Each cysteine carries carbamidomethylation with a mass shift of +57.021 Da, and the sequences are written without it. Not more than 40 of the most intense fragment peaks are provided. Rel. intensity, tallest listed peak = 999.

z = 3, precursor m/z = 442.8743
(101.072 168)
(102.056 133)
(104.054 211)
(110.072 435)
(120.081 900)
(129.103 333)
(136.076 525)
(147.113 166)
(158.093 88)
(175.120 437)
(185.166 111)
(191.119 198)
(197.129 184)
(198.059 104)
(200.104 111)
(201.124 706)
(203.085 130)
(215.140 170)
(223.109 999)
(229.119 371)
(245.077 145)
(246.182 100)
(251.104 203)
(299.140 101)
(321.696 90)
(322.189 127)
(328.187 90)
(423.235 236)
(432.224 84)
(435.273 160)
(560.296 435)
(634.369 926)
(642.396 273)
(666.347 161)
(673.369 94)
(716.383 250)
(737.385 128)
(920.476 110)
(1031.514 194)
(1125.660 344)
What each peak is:
* 175.120 = y1
* 322.189 = y2
* 423.235 = y3
* 560.296 = y4
* 716.383 = y6
* 920.476 = y8
* 158.093 = y1-NH3
* 1031.514 = y9-NH3
* 101.072 = imm(Q)
* 104.054 = imm(M)
* 110.072 = imm(H)
* 120.081 = imm(F)
Rank 1: MM(ox)QGFGVHTFR
P(correct): 50%
Also possible: M(ox)MQGFGVHTFR [45%]
Too few site-determining ions to place the modification firmly.
Protein match: Catalase (katE, A0ABY3ZCM1)
Protein positions: 210-220
Protein's organism: Streptomyces rimosus
Measured neutral mass: 1325.601 Da

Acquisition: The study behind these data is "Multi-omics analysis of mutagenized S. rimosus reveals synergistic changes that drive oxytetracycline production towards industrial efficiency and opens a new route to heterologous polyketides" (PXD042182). The origin of the sample is Streptomyces rimosus subsp. rimosus. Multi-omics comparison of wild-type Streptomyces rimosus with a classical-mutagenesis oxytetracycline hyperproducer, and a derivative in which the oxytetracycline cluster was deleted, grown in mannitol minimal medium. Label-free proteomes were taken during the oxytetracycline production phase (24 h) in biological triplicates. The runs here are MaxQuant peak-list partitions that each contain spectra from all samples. Conditions of this sample: material: cells. enzyme=trypsin. The instrument used was Q Exactive HF. The peak lists were processed by MaxQuant, which moves fragments of known charge to their 1+ m/z.